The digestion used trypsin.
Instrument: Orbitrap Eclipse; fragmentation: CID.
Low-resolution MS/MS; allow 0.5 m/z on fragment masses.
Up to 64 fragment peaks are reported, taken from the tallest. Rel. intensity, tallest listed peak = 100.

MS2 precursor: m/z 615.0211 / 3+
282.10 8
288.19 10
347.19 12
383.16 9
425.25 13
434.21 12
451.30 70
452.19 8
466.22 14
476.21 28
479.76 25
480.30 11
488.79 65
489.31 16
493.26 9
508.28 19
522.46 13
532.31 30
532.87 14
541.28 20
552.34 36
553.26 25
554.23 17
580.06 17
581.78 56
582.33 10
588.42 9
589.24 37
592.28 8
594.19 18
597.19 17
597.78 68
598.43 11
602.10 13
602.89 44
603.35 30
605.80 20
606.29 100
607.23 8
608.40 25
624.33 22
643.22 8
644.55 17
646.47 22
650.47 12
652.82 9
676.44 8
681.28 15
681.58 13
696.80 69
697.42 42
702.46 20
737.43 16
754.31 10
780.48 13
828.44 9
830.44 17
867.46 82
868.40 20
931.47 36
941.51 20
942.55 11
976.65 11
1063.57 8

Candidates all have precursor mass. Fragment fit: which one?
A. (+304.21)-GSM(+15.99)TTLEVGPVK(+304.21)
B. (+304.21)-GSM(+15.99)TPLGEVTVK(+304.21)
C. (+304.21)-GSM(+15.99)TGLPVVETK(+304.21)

It's C: (+304.21)-GSM(+15.99)TGLPVVETK(+304.21). Matching the b and y ions to the spectrum gives 3 for A, 3 for B and 11 for C.

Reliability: 0.99
Fragment matches:
434.21	b6^2+ or y1-17
451.30	y1
452.19	y1 isotope
488.79	y6^2+
532.31	b8^2+
552.34	y2
581.78	b9^2+
624.33	y9^2+
646.47	b10^2+
681.28	y3
696.80	b11^2+
754.31	b5
780.48	y4
867.46	b6
868.40	b6 isotope
976.65	y6
1063.57	b8